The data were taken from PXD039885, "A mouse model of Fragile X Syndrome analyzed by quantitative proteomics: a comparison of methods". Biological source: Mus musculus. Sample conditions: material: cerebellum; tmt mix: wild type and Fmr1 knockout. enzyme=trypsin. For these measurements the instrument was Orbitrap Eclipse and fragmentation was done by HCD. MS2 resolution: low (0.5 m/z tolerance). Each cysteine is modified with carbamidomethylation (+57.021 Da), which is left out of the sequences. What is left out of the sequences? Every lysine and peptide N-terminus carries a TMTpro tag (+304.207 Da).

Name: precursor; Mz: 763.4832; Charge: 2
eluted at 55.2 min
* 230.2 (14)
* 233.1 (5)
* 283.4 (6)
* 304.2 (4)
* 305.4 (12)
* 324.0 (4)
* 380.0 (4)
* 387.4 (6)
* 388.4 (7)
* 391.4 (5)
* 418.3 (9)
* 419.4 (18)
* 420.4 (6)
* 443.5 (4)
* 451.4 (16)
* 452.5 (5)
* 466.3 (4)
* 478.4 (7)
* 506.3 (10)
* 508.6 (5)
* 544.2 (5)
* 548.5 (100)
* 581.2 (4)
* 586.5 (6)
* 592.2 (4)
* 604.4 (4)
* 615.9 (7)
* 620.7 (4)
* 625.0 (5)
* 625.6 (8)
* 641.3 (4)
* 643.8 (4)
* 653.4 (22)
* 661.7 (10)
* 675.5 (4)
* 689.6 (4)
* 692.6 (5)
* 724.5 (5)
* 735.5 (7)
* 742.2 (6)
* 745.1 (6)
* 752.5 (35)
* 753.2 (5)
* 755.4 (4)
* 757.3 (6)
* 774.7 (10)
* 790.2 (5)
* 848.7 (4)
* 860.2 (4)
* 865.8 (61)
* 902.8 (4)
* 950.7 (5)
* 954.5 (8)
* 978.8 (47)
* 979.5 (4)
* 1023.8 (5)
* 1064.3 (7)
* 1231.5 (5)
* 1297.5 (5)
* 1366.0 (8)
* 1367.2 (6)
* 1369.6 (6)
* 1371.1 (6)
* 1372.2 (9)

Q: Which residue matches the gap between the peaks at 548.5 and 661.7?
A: A difference of 113.2 is observed; it matches leucine or isoleucine (L/I), residue mass 113.1.

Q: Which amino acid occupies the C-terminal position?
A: Lysine, written K.

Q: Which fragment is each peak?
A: [(451.4, "y1+"), (548.5, "y2+"), (661.7, "y3+"), (774.7, "y4+"), (419.4, "b1+"), (506.3, "b2+"), (653.4, "b3+"), (752.5, "b4+"), (865.8, "b5+"), (978.8, "b6+"), (735.5, "b4-NH3+"), (848.7, "b5-NH3+"), (391.4, "a1+"), (478.4, "a2+"), (625.6, "a3+"), (724.5, "a4+"), (950.7, "a6+"), (420.4, "b1+ isotope"), (452.5, "y1+ isotope")]

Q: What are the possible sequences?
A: NSFVLIPK [almost certain, 99%]